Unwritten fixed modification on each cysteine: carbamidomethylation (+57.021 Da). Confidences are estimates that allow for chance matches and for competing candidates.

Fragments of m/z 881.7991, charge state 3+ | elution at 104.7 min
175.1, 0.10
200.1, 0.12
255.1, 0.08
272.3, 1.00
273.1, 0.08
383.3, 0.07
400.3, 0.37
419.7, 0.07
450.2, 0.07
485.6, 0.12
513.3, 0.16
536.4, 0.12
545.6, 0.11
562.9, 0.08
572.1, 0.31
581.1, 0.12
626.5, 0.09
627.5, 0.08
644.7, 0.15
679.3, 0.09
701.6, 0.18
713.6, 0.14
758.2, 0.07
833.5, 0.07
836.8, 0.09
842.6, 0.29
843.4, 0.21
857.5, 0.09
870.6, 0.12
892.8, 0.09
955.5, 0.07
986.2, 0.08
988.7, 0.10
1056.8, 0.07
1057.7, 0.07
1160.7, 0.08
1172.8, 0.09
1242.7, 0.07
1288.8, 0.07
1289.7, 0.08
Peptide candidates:
1. RLQTQETMTAQIADTIESILQPR - 99%
Mods: none; Formula: C111H191N33O39S; Precursor error: +2.2 ppm; Intensity explained: 69%; Bond coverage: 15 of 22; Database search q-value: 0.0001; Source protein: GTP cyclohydrolase 1 (folE, Q84FV8); Position in protein: 194-216; Order not shown by the fragments: R1-T7, A13-D14
Peak annotations:
175.1 y1
272.3 y2
400.3 y3
513.3 y4
626.5 y5
713.6 y6
842.6 y7
955.5 y8
1056.8 y9
1242.7 y11
857.5 b7
988.7 b8
545.6 b9 2+
1160.7 b10
581.1 b10 2+
1288.8 b11
644.7 b11 2+
701.6 b12 2+
255.1 y2-NH3
383.3 y3-NH3
572.1 b10-H2O 2+
892.8 b16-H2O 2+

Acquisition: Sample from Methylorubrum extorquens PA1. Sample conditions: strain: PA1; material: bacterial cells. The digesting enzyme was trypsin. Spectra were recorded on Orbitrap Fusion using HCD fragmentation. MS2 resolution: low (0.5 m/z tolerance).